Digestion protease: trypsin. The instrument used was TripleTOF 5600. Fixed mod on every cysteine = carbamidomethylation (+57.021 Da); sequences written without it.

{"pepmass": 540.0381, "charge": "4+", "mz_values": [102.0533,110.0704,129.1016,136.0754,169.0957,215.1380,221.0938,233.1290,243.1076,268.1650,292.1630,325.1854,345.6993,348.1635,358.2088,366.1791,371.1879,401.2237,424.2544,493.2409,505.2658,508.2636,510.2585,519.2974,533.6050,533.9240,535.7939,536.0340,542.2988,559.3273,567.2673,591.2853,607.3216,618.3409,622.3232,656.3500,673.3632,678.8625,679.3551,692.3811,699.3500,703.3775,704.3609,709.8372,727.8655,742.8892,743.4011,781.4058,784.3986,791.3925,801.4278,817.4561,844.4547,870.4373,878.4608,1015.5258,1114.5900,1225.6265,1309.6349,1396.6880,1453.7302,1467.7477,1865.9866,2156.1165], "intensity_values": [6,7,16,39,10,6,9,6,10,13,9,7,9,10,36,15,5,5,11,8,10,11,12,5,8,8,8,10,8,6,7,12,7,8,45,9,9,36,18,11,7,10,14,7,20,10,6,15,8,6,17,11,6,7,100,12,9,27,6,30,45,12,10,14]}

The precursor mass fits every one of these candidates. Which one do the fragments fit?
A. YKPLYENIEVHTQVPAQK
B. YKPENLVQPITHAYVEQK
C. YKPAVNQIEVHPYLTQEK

C fits best. Matches (b and y ions) = 2 for A, 3 for B and 17 for C.

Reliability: 0.99
Ion assignments: 110.0704 [H immonium]; 129.1016 [y1-H2O]; 136.0754 [Y immonium]; 169.0957 [internal PA]; 215.1380 [internal LT]; 243.1076 [internal NQ]; 268.1650 [internal PAV]; 292.1630 [b2]; 366.1791 [internal EVH]; 401.2237 [b7++]; 505.2658 [y4]; 508.2636 [y8++]; 533.6050 [y13+++]; 542.2988 [b5-NH3]; 559.3273 [b5]; 618.3409 [y5]; 622.3232 [y10++]; 656.3500 [b6-NH3]; 673.3632 [b6]; 678.8625 [y11++]; 742.8892 [y12++]; 781.4058 [y6]; 784.3986 [b7-NH3]; 791.3925 [y13-NH3++]; 801.4278 [b7]; 878.4608 [y7]; 1015.5258 [y8]; 1114.5900 [y9]; 1225.6265 [y10-H2O]; 1467.7477 [y12-NH3]; 1865.9866 [y16]